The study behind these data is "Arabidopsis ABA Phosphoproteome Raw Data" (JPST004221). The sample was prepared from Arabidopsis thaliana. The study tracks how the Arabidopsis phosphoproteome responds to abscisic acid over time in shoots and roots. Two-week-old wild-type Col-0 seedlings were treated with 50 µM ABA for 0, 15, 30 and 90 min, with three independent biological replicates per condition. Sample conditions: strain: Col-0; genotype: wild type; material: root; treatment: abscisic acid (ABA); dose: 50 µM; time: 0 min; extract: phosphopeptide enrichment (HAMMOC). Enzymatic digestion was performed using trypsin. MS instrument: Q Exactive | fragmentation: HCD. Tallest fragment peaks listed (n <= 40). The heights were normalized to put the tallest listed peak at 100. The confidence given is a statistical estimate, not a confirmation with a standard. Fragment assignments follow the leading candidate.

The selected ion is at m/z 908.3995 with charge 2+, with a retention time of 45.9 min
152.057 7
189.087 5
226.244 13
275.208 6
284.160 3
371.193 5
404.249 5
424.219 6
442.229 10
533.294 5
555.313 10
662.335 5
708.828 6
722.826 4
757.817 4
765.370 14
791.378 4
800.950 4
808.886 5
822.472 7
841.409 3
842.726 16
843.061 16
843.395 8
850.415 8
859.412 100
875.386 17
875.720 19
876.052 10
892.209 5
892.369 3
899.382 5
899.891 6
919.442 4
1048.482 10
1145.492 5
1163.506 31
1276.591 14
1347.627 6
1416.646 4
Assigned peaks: {"b2": 189.087, "y2": 275.208, "b3-H2O": 284.160, "b4-H3PO4": 371.193, "y3": 404.249, "b5-H3PO4": 442.229, "y4": 533.294, "b6-H3PO4": 555.313, "y5": 662.335, "y12-H3PO4++": 708.828, "y12++": 757.817, "y13-H3PO4++": 765.370, "y6": 791.378, "y14-H3PO4++": 808.886, "p-H3PO4++": 859.412, "p-NH3++": 899.891, "y7": 919.442, "y8": 1048.482, "y9-H2O": 1145.492, "y9": 1163.506, "y10": 1276.591, "y11": 1347.627, "y12-H3PO4": 1416.646}
Call: TSLS[Phospho]AIDEQEEEEKK
Confidence in the match: secure, 99%
Modifications: phosphorylation on S4
Molecular formula: C71H119N18O35P
Precursor error: +1.2 ppm
Explained intensity: 64%
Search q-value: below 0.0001